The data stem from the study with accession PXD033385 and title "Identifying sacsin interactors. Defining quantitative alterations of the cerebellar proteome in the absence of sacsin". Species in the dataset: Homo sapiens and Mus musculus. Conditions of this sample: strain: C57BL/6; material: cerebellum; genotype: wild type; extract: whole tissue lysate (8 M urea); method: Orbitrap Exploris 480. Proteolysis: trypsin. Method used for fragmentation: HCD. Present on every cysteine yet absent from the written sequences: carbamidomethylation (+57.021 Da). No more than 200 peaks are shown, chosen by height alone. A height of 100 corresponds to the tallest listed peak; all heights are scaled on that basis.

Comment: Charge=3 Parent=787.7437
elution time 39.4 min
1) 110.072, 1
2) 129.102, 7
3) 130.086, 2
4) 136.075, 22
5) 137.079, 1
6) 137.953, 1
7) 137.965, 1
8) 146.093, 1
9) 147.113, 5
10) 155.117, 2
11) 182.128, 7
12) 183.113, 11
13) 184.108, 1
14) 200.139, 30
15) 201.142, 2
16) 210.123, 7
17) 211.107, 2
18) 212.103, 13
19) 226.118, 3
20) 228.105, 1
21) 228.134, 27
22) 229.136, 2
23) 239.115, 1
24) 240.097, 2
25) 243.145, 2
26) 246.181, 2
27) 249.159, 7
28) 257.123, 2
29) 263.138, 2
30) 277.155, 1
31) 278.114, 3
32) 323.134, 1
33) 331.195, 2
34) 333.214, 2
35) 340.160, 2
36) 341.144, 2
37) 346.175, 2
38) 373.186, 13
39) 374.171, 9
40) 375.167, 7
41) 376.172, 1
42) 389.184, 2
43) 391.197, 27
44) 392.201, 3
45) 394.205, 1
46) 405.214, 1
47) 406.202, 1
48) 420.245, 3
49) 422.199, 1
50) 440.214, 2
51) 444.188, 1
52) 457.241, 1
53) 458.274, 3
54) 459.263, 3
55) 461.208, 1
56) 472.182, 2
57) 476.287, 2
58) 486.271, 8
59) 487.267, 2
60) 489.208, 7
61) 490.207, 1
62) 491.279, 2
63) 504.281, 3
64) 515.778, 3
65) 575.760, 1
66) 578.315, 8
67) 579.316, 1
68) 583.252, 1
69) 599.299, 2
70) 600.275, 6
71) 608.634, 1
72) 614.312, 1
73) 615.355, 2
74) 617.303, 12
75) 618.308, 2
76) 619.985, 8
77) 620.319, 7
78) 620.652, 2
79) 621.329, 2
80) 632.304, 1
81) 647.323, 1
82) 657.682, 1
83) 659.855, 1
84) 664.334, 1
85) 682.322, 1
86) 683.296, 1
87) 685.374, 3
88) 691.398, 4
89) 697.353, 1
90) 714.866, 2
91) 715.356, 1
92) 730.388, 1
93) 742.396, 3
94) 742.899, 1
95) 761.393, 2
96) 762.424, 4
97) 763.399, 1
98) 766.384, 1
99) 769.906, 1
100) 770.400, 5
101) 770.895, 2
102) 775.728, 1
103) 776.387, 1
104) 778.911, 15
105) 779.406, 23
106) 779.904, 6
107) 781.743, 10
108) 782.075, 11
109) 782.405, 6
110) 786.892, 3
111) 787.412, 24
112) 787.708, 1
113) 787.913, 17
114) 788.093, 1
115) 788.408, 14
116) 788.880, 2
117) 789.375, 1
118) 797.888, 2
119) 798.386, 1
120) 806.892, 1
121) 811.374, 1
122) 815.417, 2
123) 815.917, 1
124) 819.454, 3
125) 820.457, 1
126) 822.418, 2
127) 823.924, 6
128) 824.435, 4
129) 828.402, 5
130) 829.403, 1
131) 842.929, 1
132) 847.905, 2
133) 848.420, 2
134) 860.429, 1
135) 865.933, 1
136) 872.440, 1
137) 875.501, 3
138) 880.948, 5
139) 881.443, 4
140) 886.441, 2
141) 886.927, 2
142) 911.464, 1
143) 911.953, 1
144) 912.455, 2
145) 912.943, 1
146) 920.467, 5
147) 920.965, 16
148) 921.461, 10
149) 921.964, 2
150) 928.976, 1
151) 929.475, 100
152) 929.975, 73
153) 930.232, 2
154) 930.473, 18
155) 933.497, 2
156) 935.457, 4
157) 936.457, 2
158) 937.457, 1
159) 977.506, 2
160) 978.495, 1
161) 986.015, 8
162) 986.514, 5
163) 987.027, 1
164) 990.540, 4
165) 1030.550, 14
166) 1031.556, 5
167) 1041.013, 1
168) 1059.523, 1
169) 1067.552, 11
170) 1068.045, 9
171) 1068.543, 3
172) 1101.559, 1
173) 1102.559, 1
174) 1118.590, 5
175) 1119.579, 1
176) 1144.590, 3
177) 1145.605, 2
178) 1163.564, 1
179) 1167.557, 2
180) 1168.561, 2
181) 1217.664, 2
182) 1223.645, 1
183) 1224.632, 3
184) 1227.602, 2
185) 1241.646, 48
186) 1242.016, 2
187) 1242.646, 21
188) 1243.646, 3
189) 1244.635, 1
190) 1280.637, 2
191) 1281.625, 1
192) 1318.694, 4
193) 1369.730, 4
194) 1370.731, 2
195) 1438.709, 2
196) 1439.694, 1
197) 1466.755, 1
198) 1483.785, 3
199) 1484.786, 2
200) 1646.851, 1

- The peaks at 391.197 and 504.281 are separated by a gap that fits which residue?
  A residue mass of 113.084, that of leucine or isoleucine (L/I), matches the observed gap of 113.084.

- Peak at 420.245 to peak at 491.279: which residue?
  For a gap of 71.034, the match is alanine (A), with residue mass 71.037.

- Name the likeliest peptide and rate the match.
  QVYIPNYNKPNPNQISASSVK, 0.99

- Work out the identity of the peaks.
  y1 (147.113), y2 (246.181), y3 (333.214), y4 (420.245), y5 (491.279), y6 (578.315), y7 (691.398), y8 (819.454), y9 (933.497), y10 (1030.550), y10²⁺ (515.778), y11 (1144.590), y12 (1241.646), y13 (1369.730), y13²⁺ (685.374), y14 (1483.785), y14²⁺ (742.396), y15 (1646.851), y15²⁺ (823.924), y16²⁺ (880.948), y17²⁺ (929.475), y18²⁺ (986.015), y18³⁺ (657.682), y19²⁺ (1067.552), b2 (228.134), b3 (391.197), b4 (504.281), b12²⁺ (714.866), y1-H2O (129.102), y1-NH3 (130.086), y12-H2O (1223.645), y14-NH3 (1466.755), y15-NH3²⁺ (815.417), y16-NH3²⁺ (872.440), y17-H2O²⁺ (920.467), y17-NH3²⁺ (920.965), y18-NH3²⁺ (977.506), b2-H2O (210.123), b2-NH3 (211.107), b3-H2O (373.186), b3-NH3 (374.171), b4-H2O (486.271), b7-H2O (860.429), b9-H2O (1102.559), a2 (200.139), a4 (476.287), precursor-H2O³⁺ (781.743), internal PN-CO (184.108), internal PN (212.103), internal NK (243.145), internal YI-CO (249.159), internal VY (263.138), internal YI (277.155), internal NY (278.114), internal PNQ (340.160), internal PNY (375.167), internal PNYN (489.208), internal PNYNK (617.303), imm Y (136.075), imm Y+i (137.079), a2+i (201.142), b2+i (229.136), internal PNY+i (376.172), b3+i (392.201), internal PNYN+i (490.207), y6+i (579.316), internal PNYNK+i (618.308), y14²⁺+i (742.899), precursor-H2O³⁺+i (782.075), precursor-H2O³⁺+2i (782.405), y15-NH3²⁺+i (815.917), y8+i (820.457), y16²⁺+i (881.443), y17-NH3²⁺+i (921.461), y17-NH3²⁺+2i (921.964), y17²⁺+i (929.975), y17²⁺+2i (930.473), y18²⁺+i (986.514), y10+i (1031.556), y19²⁺+i (1068.045), y19²⁺+2i (1068.543), y12+i (1242.646), y12+2i (1243.646), y13+i (1370.731), y14+i (1484.786)
Likely co-fragmented peptide: TPVKEPNSENVDISSGGGVTGWK, 3+, precursor 786.72. Ions: y8 (761.393), y9 (848.420), y10 (935.457), y12 (1163.564)